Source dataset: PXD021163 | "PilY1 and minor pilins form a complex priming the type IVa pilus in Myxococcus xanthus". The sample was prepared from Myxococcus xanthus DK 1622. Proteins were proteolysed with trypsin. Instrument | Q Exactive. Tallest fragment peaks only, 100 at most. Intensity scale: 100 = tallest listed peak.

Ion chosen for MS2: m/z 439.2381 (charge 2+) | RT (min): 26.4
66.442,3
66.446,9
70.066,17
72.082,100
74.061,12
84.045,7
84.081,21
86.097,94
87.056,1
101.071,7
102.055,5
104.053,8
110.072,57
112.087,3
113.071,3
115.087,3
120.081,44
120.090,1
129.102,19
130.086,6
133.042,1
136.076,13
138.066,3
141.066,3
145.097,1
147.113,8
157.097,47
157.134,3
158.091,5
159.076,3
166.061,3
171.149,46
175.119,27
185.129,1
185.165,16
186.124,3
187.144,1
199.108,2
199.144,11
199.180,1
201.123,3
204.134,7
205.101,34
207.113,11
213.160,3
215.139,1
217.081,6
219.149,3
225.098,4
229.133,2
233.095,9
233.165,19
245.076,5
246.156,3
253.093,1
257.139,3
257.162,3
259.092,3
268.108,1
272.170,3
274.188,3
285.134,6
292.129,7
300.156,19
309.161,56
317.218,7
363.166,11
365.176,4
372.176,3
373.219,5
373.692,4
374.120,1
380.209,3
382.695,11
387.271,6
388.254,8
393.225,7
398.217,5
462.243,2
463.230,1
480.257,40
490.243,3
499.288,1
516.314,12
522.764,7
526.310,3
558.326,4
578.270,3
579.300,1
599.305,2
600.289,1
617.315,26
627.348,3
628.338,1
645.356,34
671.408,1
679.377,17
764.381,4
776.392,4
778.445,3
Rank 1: LFHSFAR
Certainty: 0.99
Mods: none
Elemental formula: C42H60N12O9
Bond coverage: 6 of 6
Protein match: Nicotinamidase (MXAN_7189, Q1CWC1)
Protein positions: 207-213
Species: Myxococcus xanthus
Neutral mass: 876.462 Da
Peak assignments: 86.097 -> imm(L/I) | 110.072 -> imm(H) | 112.087 -> imm(R-NH3) | 120.081 -> imm(F) | 158.091 -> y1-NH3 | 175.119 -> y1 | 229.133 -> y2-NH3 | 233.165 -> a2 | 246.156 -> y2 | 300.156 -> y5-H2O 2+ | 309.161 -> y5 2+ | 373.692 -> y6-H2O 2+ | 380.209 -> b3-H2O | 382.695 -> y6 2+ | 393.225 -> y3 | 398.217 -> b3 | 462.243 -> y4-H2O | 463.230 -> y4-NH3 | 480.257 -> y4 | 599.305 -> y5-H2O | 600.289 -> y5-NH3 | 617.315 -> y5 | 764.381 -> y6
Likely co-fragmented peptide: TMEEIVR [z=2] - 233.095 -> b2 | 274.188 -> y2 | 387.271 -> y3 | 516.314 -> y4 | 645.356 -> y5 | 776.392 -> y6